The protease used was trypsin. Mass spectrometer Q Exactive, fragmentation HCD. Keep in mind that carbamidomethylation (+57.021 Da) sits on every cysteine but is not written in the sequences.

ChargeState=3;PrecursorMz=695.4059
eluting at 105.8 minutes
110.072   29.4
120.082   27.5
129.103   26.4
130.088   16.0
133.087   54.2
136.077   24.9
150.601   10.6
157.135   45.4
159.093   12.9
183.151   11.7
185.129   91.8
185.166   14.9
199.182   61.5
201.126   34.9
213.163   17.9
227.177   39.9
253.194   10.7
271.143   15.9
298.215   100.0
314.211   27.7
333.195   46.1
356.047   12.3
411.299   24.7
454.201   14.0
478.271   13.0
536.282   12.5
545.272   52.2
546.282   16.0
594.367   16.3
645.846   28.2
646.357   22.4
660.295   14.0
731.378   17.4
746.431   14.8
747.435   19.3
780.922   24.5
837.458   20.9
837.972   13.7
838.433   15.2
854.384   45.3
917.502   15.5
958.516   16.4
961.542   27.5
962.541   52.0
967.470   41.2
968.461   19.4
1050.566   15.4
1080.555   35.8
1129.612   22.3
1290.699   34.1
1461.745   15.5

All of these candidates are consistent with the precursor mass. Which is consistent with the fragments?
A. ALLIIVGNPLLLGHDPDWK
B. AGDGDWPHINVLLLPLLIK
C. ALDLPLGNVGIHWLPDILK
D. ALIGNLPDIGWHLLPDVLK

Answer: A
A count of matched b and y ions gives 15 for A, 0 for B, 1 for C and 2 for D.

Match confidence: 99%
Explained peaks:
- 298.215: b(3)
- 185.129: b(2)
- 199.182: int(LL-CO)
- 545.272: y(4)
- 333.195: y(2)
- 157.135: a(2)
- 854.384: y(7)
- 967.470: y(8)
- 227.177: int(LL)
- 1080.555: y(9)
- 1290.699: y(11)
- 110.072: immonium H
- 645.846: y(11)^2+
- 129.103: y(1)-H2O
- 411.299: b(4)
- 780.922: y(14)^2+
- 837.458: y(15)^2+
- 213.163: int(IV)
- 731.378: y(13)^2+
- 130.088: y(1)-NH3
- 271.143: int(VGN)
- 1461.745: y(13)
- 185.166: int(IV-CO)
- 660.295: y(5)
- 159.093: immonium W